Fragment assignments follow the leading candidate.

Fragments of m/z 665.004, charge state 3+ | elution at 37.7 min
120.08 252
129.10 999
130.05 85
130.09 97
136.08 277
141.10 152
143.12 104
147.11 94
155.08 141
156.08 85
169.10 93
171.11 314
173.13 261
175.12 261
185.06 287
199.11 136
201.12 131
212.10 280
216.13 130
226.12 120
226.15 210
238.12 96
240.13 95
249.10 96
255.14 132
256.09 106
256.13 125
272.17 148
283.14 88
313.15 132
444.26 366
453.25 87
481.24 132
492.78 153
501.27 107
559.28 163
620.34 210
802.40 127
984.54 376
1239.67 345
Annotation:
m/z 175.12: y(1)
m/z 272.17: y(2)
m/z 444.26: y(4)
m/z 559.28: y(5)
m/z 984.54: y(9)
m/z 492.78: y(9)²⁺
m/z 1239.67: y(12)
m/z 620.34: y(12)²⁺
m/z 255.14: y(2)-NH3
m/z 185.06: b(2)-H2O
m/z 256.09: b(3)-H2O
m/z 212.10: int(GGP)
m/z 226.12: int(GPA)
m/z 238.12: int(SAP-H2O)
m/z 256.13: int(SAP)
m/z 283.14: int(GGPA)
m/z 313.15: int(PTGG)
m/z 481.24: int(PTGGPA)
Proposed sequence: DSAPTGGPAPGTPSLKDTAPR, 90%
PTMs: none | Formula: C84H137N25O31 | Theoretical neutral mass: 1991.9912 Da | Measured neutral mass: 1991.990 Da

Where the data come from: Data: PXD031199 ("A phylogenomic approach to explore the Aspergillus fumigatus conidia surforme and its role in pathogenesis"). Trypsin shaving of the conidial surface of four Aspergillus species (A. fumigatus, A. fischeri, A. oerlinghausenensis, A. lentulus) in resting and swollen (4 h germinated) conidia. The aim is to find surface proteins unique to A. fumigatus. Three biological replicates per species. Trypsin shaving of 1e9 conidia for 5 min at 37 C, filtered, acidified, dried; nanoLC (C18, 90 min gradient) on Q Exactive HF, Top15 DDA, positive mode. Cleavage enzyme: trypsin. Run on Q Exactive HF.